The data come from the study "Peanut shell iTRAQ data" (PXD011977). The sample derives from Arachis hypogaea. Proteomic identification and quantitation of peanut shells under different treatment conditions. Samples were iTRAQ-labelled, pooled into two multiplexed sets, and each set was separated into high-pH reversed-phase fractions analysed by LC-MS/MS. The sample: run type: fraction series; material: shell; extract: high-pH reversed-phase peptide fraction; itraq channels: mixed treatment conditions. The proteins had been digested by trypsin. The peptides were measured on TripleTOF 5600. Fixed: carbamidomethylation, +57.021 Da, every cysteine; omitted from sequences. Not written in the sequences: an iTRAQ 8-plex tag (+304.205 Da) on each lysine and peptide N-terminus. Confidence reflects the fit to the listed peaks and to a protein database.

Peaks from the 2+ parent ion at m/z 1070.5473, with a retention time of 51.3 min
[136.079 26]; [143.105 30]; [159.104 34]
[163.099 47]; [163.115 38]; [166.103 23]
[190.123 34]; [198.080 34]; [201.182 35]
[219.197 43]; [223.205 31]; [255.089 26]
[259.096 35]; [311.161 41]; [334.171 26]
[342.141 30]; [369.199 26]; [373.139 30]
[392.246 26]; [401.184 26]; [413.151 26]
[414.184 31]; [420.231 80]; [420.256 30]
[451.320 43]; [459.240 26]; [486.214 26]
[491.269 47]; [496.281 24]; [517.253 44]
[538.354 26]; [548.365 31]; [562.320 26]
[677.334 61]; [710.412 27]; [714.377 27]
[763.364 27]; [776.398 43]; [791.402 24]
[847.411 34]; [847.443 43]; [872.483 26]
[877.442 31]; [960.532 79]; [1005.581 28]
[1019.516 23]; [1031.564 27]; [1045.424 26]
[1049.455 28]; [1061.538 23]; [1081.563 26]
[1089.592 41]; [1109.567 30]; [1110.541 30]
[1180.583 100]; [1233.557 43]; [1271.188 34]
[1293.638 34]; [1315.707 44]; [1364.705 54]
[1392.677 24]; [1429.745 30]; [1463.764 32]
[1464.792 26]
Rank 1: DAADVAIATMMSGIQVSR
Confidence: 0.99
Not ruled out: none found
Molecular formula: C82[13C]7H154N25[15N]O30S2
Monoisotopic mass: 2139.0971 Da
Precursor mass error: -8.0 ppm
Explained intensity: 33%
Cleavages seen: 9 of 17
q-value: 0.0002
Order not fixed by the main ion series: T9-M10, M11-R18
Assigned peaks:
m/z 877.442: y8
m/z 1109.567: y10
m/z 1180.583: y11
m/z 1293.638: y12
m/z 1364.705: y13
m/z 1463.764: y14
m/z 420.231: b1
m/z 491.269: b2
m/z 562.320: b3
m/z 677.334: b4
m/z 776.398: b5
m/z 847.443: b6
m/z 960.532: b7
m/z 1031.564: b8
m/z 392.246: a1
m/z 1061.538: precursor-18^2+